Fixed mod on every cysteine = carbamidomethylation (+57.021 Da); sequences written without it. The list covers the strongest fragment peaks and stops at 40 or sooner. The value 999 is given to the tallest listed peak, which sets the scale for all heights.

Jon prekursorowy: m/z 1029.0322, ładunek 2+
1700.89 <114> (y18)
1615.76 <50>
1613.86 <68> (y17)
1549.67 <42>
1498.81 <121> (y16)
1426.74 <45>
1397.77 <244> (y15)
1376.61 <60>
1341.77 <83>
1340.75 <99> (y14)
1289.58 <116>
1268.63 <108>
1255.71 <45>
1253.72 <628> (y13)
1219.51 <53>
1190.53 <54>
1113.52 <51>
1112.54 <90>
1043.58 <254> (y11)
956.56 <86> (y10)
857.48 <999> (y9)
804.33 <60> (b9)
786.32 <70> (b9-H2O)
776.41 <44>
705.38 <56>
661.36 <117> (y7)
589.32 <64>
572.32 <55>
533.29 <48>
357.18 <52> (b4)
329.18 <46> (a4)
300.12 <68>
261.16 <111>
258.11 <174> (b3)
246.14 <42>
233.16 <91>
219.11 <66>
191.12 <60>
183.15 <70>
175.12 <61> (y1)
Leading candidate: GAEVSDTGSPISVPVGTGTLGR [firm, 99%]
PTMs: none; Mass error: +3.0 ppm; Intensity explained: 67%; Bond coverage: 12 of 21; Organism: Phaeocystis antarctica

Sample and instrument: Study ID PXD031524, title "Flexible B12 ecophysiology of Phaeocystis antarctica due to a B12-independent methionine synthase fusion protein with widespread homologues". The sample was taken from Phaeocystis antarctica. The protein sample was treated with trypsin for digestion. The instrument used was Q Exactive.